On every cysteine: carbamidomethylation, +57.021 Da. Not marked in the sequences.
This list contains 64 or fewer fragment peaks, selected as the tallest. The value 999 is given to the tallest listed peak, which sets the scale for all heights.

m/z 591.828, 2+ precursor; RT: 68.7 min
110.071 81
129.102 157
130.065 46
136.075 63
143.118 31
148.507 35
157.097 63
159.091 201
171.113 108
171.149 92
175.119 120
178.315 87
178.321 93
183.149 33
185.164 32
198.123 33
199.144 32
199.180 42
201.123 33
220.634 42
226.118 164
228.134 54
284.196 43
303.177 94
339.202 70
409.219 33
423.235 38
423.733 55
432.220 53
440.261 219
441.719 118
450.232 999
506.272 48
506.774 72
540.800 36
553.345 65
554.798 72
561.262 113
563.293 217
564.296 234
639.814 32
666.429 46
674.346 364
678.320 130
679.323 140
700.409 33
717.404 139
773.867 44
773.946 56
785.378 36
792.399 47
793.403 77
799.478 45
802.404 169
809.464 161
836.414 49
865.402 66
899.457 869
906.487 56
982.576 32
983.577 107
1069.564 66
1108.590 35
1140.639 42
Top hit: LGLPQLEEQR, favoured; else LGLPQIEEQR, outside chance
I/L variants: identical fragment masses.
Precursor neutral mass: 1181.641 Da
Ions assigned (best match):
175.119	y1 +R
303.177	y2 +Q
432.220	y3 +E
561.262	y4 +E
674.346	y5 +L
802.404	y6 +Q
899.457	y7 +P
450.232	y7^2
506.774	y8^2 +L
1069.564	y9 +G
171.113	b2 +LG
284.196	b3 +L
785.378	y6-NH3
441.719	y7-NH3^2
143.118	a2
198.123	internal-PQ-CO
226.118	internal-PQ
339.202	internal-LPQ
Likely also present: VGQLHEQLWDGPYAR, 3+, precursor 590.30. Ions: b2 157.097, y3 409.219, y4 506.272, y5 563.293, y6 678.320, b7 792.399

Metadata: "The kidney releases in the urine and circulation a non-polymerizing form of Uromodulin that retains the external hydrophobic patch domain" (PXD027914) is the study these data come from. Recorded for this sample: organism: Homo sapiens; method: Orbitrap Fusion Lumos, trypsin digest, EThcD. Protease: trypsin. The method of fragmentation was HCD.